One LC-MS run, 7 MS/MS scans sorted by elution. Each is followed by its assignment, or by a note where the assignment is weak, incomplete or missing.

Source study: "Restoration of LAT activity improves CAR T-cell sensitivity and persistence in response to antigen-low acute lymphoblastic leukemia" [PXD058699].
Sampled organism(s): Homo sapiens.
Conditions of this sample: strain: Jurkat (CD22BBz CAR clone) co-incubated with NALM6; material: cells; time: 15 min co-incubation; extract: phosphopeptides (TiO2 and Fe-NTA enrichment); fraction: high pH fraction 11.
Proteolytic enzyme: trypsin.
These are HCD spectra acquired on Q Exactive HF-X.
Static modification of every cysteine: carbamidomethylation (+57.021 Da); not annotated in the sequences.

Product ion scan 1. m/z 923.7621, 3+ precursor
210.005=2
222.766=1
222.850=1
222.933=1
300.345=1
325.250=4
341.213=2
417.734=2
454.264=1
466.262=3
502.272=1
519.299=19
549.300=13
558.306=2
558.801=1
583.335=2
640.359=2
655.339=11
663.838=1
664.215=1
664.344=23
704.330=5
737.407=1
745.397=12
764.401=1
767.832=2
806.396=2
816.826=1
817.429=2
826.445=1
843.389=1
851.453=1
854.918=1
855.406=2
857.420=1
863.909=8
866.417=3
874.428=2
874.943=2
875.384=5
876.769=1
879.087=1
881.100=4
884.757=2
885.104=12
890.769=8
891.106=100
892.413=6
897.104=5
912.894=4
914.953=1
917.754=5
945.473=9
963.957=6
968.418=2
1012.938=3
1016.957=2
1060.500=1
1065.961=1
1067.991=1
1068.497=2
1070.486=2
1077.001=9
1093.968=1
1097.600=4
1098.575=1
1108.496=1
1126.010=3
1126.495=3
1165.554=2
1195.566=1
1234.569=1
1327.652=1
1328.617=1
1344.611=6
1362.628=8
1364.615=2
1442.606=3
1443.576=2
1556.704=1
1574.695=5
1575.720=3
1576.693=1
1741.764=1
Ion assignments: 325.250 is b2 | 417.734 is b7²⁺ | 466.262 is b8²⁺ | 502.272 is y5-NH3 | 519.299 is y5 | 549.300 is b10-H3PO4²⁺ | 583.335 is b4 | 640.359 is b5 | 655.339 is b12-H3PO4²⁺ | 704.330 is b12²⁺ | 737.407 is b6 | 745.397 is y7 | 806.396 is b16-H3PO4²⁺ | 817.429 is b7-NH3 | 857.420 is y8-NH3 | 863.909 is b17-H3PO4²⁺ | 874.428 is y8 | 891.106 is precursor-H3PO4³⁺ | 912.894 is b17²⁺ | 917.754 is precursor-H2O³⁺ | 945.473 is y9 | 963.957 is b19-H3PO4²⁺ | 968.418 is y19²⁺ | 1012.938 is b19²⁺ | 1060.500 is y10 | 1077.001 is b21-H3PO4²⁺ | 1093.968 is y22²⁺ | 1097.600 is b10-H3PO4 | 1126.010 is b21²⁺ | 1195.566 is b10 | 1234.569 is y12 | 1344.611 is y14-H2O | 1362.628 is y14 | 1556.704 is y16-H2O | 1574.695 is y16
Call: R(+6)R(+6)EEGPPPPS(ph)PDGASSDAEPEPPSGR(+6)
Match confidence: confident
Not ruled out: none
PTMs: a heavy SILAC label on R1, a heavy SILAC label on R2, phosphorylation on S10 and a heavy SILAC label on R26
Share of listed intensity explained: 67%
Source protein: Structural maintenance of chromosomes protein 4 (SMC4, Q9NTJ3)
Species: Homo sapiens
Order not fixed by the main ion series: P9-S10, P11-D12, G13-A14, P20-E21, P22-R26

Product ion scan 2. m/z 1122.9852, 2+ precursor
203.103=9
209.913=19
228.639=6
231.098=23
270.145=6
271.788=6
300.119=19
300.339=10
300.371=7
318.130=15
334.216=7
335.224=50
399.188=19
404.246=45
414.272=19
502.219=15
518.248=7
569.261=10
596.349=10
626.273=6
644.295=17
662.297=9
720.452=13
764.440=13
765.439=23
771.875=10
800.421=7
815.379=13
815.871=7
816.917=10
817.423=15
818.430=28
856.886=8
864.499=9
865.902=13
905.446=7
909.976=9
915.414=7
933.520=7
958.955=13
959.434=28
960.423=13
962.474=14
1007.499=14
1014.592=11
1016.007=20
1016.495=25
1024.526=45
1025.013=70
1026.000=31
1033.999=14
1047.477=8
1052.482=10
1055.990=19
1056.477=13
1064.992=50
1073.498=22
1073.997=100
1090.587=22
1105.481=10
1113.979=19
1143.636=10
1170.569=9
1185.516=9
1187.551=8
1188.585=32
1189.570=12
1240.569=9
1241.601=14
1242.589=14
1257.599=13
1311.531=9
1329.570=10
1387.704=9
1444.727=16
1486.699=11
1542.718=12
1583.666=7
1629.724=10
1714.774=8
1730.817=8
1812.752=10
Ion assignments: 203.103 is a2 | 231.098 is b2 | 300.119 is b3-H2O | 318.130 is b3 | 335.224 is y3 | 399.188 is b4-H2O | 404.246 is y4-H3PO4 | 502.219 is y4 | 518.248 is b5 | 644.295 is b7-H2O | 662.297 is b7 | 720.452 is y7-H3PO4 | 800.421 is y7-H2O | 815.379 is y16-H3PO4²⁺ | 818.430 is y7 | 864.499 is y9-H3PO4 | 865.902 is y17-H3PO4²⁺ | 905.446 is y8 | 958.955 is y19-H3PO4²⁺ | 962.474 is y9 | 1056.477 is b11-H3PO4 | 1073.498 is y10-H2O | 1073.997 is precursor-H3PO4²⁺ | 1090.587 is y11-H3PO4 | 1113.979 is precursor-H2O²⁺ | 1170.569 is y11-H2O | 1185.516 is b12-H3PO4 | 1188.585 is y11 | 1257.599 is y12-H3PO4 | 1329.570 is b14-H3PO4 | 1542.718 is y15-H3PO4 | 1583.666 is y14 | 1629.724 is y16-H3PO4 | 1730.817 is y17-H3PO4 | 1812.752 is b18-H3PO4
Call: TESVTSGPMS(ph)PEGSPSK(+4)S(ph)PSK(+4)
Match confidence: confident
Not ruled out: none
PTMs: phosphorylation on S10, a SILAC label on K17, phosphorylation on S18 and a SILAC label on K21
Share of listed intensity explained: 48%
Source protein: Beta-adducin (ADD2, P35612)
Species: Homo sapiens
Order not fixed by the main ion series: T1-E2, V4-T5, S6-G7, P8-S10, P11-E12, P15-K17, P19-K21

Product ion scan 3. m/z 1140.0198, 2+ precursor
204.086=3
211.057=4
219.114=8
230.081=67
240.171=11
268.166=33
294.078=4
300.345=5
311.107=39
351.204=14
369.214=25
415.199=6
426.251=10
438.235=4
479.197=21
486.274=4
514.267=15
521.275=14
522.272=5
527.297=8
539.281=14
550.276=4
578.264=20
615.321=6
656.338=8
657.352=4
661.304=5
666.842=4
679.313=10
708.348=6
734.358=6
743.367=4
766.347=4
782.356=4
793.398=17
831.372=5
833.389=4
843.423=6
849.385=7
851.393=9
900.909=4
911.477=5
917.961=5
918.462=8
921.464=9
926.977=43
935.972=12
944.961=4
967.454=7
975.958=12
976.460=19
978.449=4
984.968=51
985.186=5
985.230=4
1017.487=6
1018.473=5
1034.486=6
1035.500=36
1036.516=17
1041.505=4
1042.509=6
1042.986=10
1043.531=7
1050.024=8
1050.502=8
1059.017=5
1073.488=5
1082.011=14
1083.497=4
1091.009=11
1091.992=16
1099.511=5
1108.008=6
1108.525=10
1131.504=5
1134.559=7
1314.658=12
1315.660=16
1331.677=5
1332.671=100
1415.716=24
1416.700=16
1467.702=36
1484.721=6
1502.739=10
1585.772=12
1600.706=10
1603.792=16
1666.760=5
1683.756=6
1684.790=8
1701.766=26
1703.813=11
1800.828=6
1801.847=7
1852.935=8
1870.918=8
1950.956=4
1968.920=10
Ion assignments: 268.166 is internal-PAV | 311.107 is b2 | 369.214 is internal-PAVT | 415.199 is b4-CH4SO | 426.251 is y4 | 479.197 is b4 | 514.267 is b5-CH4SO | 527.297 is y5 | 578.264 is b5 | 656.338 is y6 | 661.304 is b6-H2O | 666.842 is y12²⁺ | 679.313 is b6 | 708.348 is y13-H3PO4²⁺ | 766.347 is b7 | 793.398 is y7 | 849.385 is b8-H3PO4 | 851.393 is y15²⁺ | 900.909 is y16²⁺ | 921.464 is y8 | 935.972 is y18-H3PO4²⁺ | 975.958 is y18-H2O²⁺ | 976.460 is y18-NH3²⁺ | 984.968 is y18²⁺ | 1017.487 is y9-H2O | 1018.473 is y9-NH3 | 1035.500 is y9 | 1108.008 is precursor-CH4SO²⁺ | 1131.504 is precursor-NH3²⁺ | 1134.559 is y10 | 1314.658 is y12-H2O | 1315.660 is y12-NH3 | 1332.671 is y12 | 1415.716 is y13-H3PO4 | 1502.739 is y14-H3PO4 | 1600.706 is y14 | 1603.792 is y15-H3PO4 | 1683.756 is y15-H2O | 1701.766 is y15 | 1800.828 is y16 | 1968.920 is y18
Call: YM(ox)PAVTST(ph)PTVNQHETSTSK(+4)
Match confidence: confident
Not ruled out: none
PTMs: oxidation on M2, phosphorylation on T8 and a SILAC label on K20
Share of listed intensity explained: 54%
Source protein: Pericentriolar material 1 protein (PCM1, Q15154)
Species: Homo sapiens
Order not fixed by the main ion series: Y1-M2, P3-A4, P9-T10, S17-K20

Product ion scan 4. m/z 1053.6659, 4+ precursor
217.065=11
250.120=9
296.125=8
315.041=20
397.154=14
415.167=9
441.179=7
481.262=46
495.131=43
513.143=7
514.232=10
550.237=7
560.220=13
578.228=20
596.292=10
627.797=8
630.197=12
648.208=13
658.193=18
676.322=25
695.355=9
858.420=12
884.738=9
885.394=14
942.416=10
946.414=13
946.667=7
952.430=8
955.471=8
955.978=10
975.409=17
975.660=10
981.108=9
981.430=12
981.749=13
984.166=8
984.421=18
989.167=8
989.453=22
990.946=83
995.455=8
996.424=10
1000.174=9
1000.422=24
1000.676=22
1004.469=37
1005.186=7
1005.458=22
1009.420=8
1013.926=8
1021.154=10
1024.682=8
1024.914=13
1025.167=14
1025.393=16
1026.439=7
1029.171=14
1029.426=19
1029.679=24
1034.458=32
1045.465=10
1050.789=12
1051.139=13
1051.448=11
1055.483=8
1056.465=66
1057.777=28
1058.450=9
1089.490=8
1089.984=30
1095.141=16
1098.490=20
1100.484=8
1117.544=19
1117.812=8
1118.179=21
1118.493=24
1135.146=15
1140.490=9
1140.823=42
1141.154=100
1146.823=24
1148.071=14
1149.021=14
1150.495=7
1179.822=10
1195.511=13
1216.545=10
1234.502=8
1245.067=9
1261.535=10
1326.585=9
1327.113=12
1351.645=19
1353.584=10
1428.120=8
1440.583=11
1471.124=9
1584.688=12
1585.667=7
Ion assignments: 217.065 is b2-H3PO4 | 315.041 is b2 | 415.167 is b4-H3PO4 | 481.262 is y3 | 495.131 is b4-H2O | 513.143 is b4 | 578.228 is b5-H3PO4 | 596.292 is y4 | 627.797 is y9²⁺ | 658.193 is b5-H2O | 676.322 is y10²⁺ | 695.355 is y5 | 858.420 is y6 | 884.738 is y22³⁺ | 885.394 is y14-NH3²⁺ | 942.416 is y15²⁺ | 981.108 is y25³⁺ | 989.453 is y7 | 990.946 is y16²⁺ | 1029.171 is precursor-H3PO4⁴⁺ | 1029.426 is precursor-H3PO4⁴⁺+i | 1029.679 is precursor-H3PO4⁴⁺+2i | 1034.458 is y17²⁺ | 1056.465 is y27³⁺ | 1089.490 is y18-H2O²⁺ | 1089.984 is y18-NH3²⁺ | 1098.490 is y18²⁺ | 1100.484 is y8-NH3 | 1216.545 is y20²⁺ | 1245.067 is y21²⁺ | 1326.585 is y22²⁺ | 1351.645 is y10 | 1471.124 is y25²⁺
Call: M(ox)S(ph)PTYSS(ph)DPESSDYGHVQSPPSCTSPHQMYVDHYR(+6)
Match confidence: possible
Not ruled out: M(ox)S(ph)PTYSSDPES(ph)SDYGHVQSPPSCTSPHQMYVDHYR(+6) (unlikely); M(ox)S(ph)PTYSSDPESS(ph)DYGHVQSPPSCTSPHQMYVDHYR(+6) (unlikely); M(ox)S(ph)PTYS(ph)SDPESSDYGHVQSPPSCTSPHQMYVDHYR(+6) (unlikely)
Source protein: Elongin-A (ELOA, Q14241)
Species: Homo sapiens

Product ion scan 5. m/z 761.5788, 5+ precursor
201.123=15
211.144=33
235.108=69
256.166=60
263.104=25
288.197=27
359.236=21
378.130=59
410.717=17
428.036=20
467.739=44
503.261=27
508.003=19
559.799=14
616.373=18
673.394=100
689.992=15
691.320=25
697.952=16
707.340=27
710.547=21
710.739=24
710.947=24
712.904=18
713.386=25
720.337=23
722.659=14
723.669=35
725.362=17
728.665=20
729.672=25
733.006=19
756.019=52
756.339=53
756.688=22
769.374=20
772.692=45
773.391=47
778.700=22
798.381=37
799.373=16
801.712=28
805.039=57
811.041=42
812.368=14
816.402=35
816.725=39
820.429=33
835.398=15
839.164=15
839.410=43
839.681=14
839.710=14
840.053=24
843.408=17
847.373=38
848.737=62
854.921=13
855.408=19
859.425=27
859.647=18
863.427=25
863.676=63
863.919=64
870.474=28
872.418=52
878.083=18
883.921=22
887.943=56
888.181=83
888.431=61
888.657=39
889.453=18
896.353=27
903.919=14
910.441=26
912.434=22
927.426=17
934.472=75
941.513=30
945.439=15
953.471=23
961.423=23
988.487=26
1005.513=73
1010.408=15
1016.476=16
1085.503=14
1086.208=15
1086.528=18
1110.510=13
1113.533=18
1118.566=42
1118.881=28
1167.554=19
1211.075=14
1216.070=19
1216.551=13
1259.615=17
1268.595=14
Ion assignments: 256.166 is b3 | 288.197 is y2 | 359.236 is y3 | 410.717 is y8²⁺ | 467.739 is y9²⁺ | 503.261 is y10²⁺ | 559.799 is y11²⁺ | 616.373 is y6 | 673.394 is y7 | 710.547 is y32⁵⁺ | 725.362 is y14-NH3²⁺ | 820.429 is y8 | 870.474 is y9-CH4SO | 934.472 is y9 | 941.513 is y10-CH4SO | 953.471 is y19²⁺ | 988.487 is y10-NH3 | 1005.513 is y10 | 1086.528 is y29³⁺ | 1118.881 is y30³⁺
Call: AAIPPPVYEEQDR(+6)PR(+6)S(ph)PTGPSNSFLANM(ox)GGTVAHK(+4)
Match confidence: likely
Not ruled out: AAIPPPVY(ph)EEQDR(+6)PR(+6)SPTGPSNSFLANM(ox)GGTVAHK(+4) (unlikely)

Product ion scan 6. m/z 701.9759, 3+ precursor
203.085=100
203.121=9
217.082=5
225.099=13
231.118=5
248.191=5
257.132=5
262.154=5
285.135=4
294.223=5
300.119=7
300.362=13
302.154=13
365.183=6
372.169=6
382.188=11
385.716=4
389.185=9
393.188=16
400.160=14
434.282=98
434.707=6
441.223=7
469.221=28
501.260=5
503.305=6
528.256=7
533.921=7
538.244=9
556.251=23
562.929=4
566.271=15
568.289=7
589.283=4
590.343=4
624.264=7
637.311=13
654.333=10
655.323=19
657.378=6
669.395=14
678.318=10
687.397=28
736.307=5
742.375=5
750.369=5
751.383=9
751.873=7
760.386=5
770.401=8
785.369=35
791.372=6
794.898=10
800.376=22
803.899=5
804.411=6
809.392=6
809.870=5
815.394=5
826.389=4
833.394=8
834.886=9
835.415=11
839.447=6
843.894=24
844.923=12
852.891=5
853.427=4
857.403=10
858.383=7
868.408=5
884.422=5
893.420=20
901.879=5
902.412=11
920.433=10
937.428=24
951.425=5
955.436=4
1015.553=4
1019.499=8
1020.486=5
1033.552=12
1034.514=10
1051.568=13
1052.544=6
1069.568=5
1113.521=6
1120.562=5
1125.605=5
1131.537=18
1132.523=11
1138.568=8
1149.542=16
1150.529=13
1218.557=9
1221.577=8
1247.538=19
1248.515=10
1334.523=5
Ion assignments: 203.085 is b2 | 302.154 is b3 | 372.169 is internal-FHS | 382.188 is internal-PFH | 389.185 is b4 | 393.188 is y7²⁺ | 434.282 is y4 | 434.707 is y8-H3PO4²⁺ | 469.221 is internal-SPFH | 503.305 is y5-H3PO4 | 566.271 is internal-PFHSP | 590.343 is y6-H3PO4 | 624.264 is y11²⁺ | 687.397 is y7-H3PO4 | 736.307 is y13²⁺ | 785.369 is y7 | 809.392 is y15-H3PO4²⁺ | 852.891 is y16-H3PO4²⁺ | 857.403 is b8 | 858.383 is y15²⁺ | 868.408 is y8-H3PO4 | 901.879 is y16²⁺ | 951.425 is y17²⁺ | 955.436 is y9-H3PO4 | 1149.542 is y11-H3PO4 | 1221.577 is b12-H3PO4 | 1247.538 is y11
Call: AMVSPFHSPPST(ph)PSS(ph)PGVR(+6)
Match confidence: probable
Not ruled out: AMVSPFHSPPS(ph)TPSS(ph)PGVR(+6) (unlikely); AMVSPFHSPPST(ph)PS(ph)SPGVR(+6) (unlikely)
PTMs: phosphorylation on T12, phosphorylation on S15 and a heavy SILAC label on R19
Share of listed intensity explained: 43%
Source protein: CapZ-interacting protein (RCSD1, Q6JBY9)
Species: Homo sapiens
Order not fixed by the main ion series: A1-M2, P5-F6, H7-S8, P9-T12, P13-S15, P16-R19

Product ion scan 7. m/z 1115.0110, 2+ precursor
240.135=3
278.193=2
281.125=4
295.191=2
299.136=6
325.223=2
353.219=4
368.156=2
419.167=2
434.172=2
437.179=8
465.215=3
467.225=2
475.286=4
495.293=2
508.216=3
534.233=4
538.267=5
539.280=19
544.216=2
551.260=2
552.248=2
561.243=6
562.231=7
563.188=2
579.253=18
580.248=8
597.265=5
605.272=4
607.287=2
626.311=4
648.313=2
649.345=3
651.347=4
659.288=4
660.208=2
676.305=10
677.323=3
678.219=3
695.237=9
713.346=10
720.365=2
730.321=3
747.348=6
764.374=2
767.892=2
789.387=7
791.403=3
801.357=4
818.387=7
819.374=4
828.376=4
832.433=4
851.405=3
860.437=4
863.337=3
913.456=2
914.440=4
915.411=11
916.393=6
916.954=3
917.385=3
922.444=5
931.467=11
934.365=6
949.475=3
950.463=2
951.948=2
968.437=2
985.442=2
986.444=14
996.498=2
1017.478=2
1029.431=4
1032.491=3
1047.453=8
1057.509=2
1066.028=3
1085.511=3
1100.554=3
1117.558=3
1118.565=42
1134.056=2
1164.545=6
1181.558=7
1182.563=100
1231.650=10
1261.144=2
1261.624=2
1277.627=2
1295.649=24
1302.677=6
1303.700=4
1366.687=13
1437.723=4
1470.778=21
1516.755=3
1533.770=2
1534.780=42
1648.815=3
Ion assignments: 240.135 is internal-PAA | 295.191 is y3 | 299.136 is b4-H3PO4 | 353.219 is internal-PAAL | 467.225 is internal-PSNPA | 475.286 is y5-CH4SO | 538.267 is internal-PSNPAA | 539.280 is y5 | 563.188 is b6-H2O | 597.265 is b7-H3PO4 | 626.311 is y6 | 649.345 is y7-CH4SO | 678.219 is b7-NH3 | 695.237 is b7 | 713.346 is y7 | 764.374 is y8-CH4SO | 767.892 is y16²⁺ | 828.376 is y8 | 851.405 is y9-CH4SO | 863.337 is b9 | 915.411 is y9 | 916.954 is y19²⁺ | 922.444 is y10-CH4SO | 934.365 is b10 | 949.475 is b11-H3PO4 | 968.437 is y10-H2O | 986.444 is y10 | 1029.431 is b11-H2O | 1047.453 is b11 | 1066.028 is precursor-H3PO4²⁺ | 1085.511 is y11 | 1118.565 is y12-CH4SO | 1164.545 is y12-H2O | 1182.563 is y12 | 1231.650 is y13-CH4SO | 1277.627 is y13-H2O | 1295.649 is y13 | 1366.687 is y14 | 1437.723 is y15 | 1470.778 is y16-CH4SO | 1516.755 is y16-H2O | 1534.780 is y16 | 1648.815 is y17
Call: AASS(ph)PSNPAALPVASDSSPM(ox)GSK(+4)
Match confidence: likely
Not ruled out: AAS(ph)SPSNPAALPVASDSSPM(ox)GSK(+4) (unlikely)
Source protein: Retinoic acid-induced protein 1 (RAI1, Q7Z5J4)
Species: Homo sapiens